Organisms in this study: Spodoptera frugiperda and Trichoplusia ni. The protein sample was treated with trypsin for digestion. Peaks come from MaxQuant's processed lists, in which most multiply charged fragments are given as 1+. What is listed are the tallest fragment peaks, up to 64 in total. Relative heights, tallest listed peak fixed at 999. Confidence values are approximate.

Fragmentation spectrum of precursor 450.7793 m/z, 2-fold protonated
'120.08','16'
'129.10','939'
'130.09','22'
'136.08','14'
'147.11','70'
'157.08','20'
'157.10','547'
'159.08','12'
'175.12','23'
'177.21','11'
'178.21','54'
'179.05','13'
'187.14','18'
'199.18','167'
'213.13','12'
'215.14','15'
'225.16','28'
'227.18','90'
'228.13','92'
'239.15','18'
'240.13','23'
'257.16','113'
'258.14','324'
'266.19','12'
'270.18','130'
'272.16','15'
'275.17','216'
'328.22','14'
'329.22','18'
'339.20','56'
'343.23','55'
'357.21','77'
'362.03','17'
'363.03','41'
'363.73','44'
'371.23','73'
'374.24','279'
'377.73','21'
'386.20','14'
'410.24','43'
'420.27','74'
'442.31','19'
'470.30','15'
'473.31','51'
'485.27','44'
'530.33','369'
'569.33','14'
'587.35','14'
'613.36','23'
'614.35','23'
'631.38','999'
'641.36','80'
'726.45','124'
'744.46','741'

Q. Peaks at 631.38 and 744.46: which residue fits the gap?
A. Observed difference: 113.08. Matching residue: leucine or isoleucine (L/I). Residue mass: 113.08.

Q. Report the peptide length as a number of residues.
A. A total of 8 residues.

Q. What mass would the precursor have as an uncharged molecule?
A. Multiplying (m/z − 1.00728) by 2 gives a neutral mass of 899.544 Da.

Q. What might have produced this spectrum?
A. (+43.01)-ILTGVVQK
Probability correct: 0.90
Runners-up: none found

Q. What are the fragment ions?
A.
147.11	y1
275.17	y2
374.24	y3
473.31	y4
530.33	y5
631.38	y6
744.46	y7
157.10	b1
270.18	b2
371.23	b3
130.09	y1-NH3
257.16	y2-H2O
258.14	y2-NH3
357.21	y3-NH3
614.35	y6-NH3
726.45	y7-H2O
363.73	y7-H2O(2+)
410.24	b4-H2O
129.10	a1
343.23	a3
159.08	TG internal
187.14	LT-CO internal
215.14	LT internal
228.13	VQ internal

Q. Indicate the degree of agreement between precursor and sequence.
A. Calculation gives m/z 450.7793, hence an error of 0.0 ppm.

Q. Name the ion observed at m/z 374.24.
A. At m/z 374.24 the ion is y3, which denotes the last 3 residues (VQK), charge 1+.

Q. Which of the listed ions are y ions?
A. y1, y2, y3, y4, y5, y6 and y7.